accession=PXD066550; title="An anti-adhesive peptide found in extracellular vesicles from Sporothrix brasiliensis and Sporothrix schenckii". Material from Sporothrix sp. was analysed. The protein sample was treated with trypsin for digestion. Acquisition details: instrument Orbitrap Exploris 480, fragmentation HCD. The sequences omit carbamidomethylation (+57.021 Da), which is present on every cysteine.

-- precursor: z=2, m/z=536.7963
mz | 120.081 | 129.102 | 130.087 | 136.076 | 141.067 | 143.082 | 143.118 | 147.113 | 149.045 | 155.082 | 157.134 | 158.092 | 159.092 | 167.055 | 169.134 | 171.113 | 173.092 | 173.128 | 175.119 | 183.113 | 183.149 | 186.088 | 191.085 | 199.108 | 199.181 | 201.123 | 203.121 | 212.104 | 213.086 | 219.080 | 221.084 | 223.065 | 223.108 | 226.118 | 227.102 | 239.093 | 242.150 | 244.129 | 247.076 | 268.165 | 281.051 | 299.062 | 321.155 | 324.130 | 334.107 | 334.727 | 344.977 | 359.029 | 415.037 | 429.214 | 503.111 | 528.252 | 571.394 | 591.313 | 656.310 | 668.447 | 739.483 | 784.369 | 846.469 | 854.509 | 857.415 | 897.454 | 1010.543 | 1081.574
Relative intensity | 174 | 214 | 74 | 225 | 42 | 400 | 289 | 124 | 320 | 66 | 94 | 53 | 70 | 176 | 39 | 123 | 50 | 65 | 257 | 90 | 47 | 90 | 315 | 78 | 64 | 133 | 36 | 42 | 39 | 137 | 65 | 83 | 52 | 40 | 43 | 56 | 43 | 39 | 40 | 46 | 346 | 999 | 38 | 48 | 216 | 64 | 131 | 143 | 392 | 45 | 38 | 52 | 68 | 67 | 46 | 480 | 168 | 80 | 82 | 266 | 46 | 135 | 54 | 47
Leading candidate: SMDAPGIIIR
P(correct): 99%
Not ruled out: n/a
Monoisotopic mass: 1071.5747 Da
Precursor error: +3.1 ppm
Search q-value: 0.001
Precursor neutral mass: 1071.578 Da
Residues whose order the peaks leave open: S1-M2, G6-I9
Peak assignments: 158.092 (y1-17), 175.119 (y1), 191.085 (a2), 219.080 (b2), 226.118 (int(APG)), 268.165 (int(PGI)), 334.107 (b3), 334.727 (y6(2+)), 571.394 (y5), 668.447 (y6), 739.483 (y7), 854.509 (y8)